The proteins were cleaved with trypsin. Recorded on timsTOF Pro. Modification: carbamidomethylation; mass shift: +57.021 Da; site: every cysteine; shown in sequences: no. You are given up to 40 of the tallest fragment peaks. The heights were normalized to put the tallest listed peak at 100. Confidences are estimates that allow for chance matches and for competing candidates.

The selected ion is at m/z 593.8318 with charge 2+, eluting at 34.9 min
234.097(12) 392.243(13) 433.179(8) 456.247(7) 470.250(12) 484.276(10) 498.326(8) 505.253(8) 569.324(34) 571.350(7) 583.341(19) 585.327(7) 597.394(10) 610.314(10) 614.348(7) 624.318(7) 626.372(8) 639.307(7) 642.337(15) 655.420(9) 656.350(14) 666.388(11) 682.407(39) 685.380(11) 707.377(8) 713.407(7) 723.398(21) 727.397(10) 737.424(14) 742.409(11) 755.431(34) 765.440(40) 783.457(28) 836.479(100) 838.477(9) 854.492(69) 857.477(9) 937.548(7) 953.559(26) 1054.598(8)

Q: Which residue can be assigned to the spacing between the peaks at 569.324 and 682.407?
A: A residue mass of 113.084, that of leucine or isoleucine (L/I), matches the observed gap of 113.083.

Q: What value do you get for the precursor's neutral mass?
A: 1185.649 Da, i.e. (m/z − 1.00728) × 2.

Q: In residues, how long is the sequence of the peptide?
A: A total of 11 residues.

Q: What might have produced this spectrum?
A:
1) VVEQLLTAVTN (prob. 99%)

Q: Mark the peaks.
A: 505.25 (y5); 456.25 (b4); 569.32 (b5); 682.41 (b6); 783.46 (b7); 854.49 (b8); 953.56 (b9); 1054.60 (b10); 713.41 (y7-H2O); 765.44 (b7-H2O); 836.48 (b8-H2O); 585.33 (precursor-NH3++); 484.28 (internal-EQLL)

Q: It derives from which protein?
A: V-type proton ATPase subunit G (PDIGIT_LOCUS12619, A0A9W4UNZ6), residues 96 to 106.

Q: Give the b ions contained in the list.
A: b4, b5, b6, b7, b8, b9 and b10.

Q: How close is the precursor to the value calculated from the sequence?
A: Computed m/z 593.8375, giving -9.6 ppm error.